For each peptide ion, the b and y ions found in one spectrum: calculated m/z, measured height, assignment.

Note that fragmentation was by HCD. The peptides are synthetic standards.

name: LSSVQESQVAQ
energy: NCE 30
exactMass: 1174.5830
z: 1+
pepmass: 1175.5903
mz: [147.076, 218.114, 387.224, 515.282, 644.325, 731.357, 859.416, 958.484]
i: [228, 532, 418, 874, 1000, 342, 848, 937]
annotation: ["y1", "y2", "b4", "b5", "b6", "b7", "b8", "b9"]

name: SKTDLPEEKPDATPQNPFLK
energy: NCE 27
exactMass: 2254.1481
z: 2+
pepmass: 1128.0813
mz: [147.113, 216.134, 260.197, 407.265, 432.209, 504.318, 545.293, 618.361, 642.346, 771.388, 843.472, 855.938, 876.426, 900.431, 912.481, 924.952, 944.520, 969.994, 998.487, 1015.557, 1020.518, 1028.526, 1055.029, 1084.565, 1227.637, 1240.606, 1311.643, 1355.732, 1412.690, 1484.774, 1613.817, 1637.802, 1710.870, 1751.845]
i: [40, 60, 60, 30, 260, 560, 770, 140, 30, 190, 580, 410, 110, 290, 730, 40, 100, 110, 240, 310, 310, 670, 450, 40, 1000, 290, 70, 230, 230, 90, 40, 90, 690, 200]
annotation: ["y1", "b2", "y2", "y3", "b4", "y4", "b5", "y5", "b6", "b7", "y7", "y15++", "b16++", "b8", "y16++", "b17++", "y8", "y17++", "b18++", "y9", "y18++", "b9", "b19++", "y19++", "y11", "b11", "b12", "y12", "b13", "y13", "y14", "b15", "y15", "b16"]

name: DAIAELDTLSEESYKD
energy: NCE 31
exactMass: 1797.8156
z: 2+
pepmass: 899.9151
mz: [187.071, 262.140, 300.155, 371.193, 425.203, 500.235, 512.235, 613.319, 641.278, 728.346, 770.320, 829.394, 857.352, 942.478, 970.436, 1071.484, 1186.511, 1299.595, 1428.638, 1499.675]
i: [350, 320, 1000, 440, 120, 440, 290, 100, 240, 30, 150, 100, 540, 30, 230, 300, 620, 520, 370, 460]
annotation: ["b2", "y2", "b3", "b4", "y3", "b5", "y4", "b6", "y5", "b7", "y6", "b8", "y7", "b9", "y8", "y9", "y10", "y11", "y12", "y13"]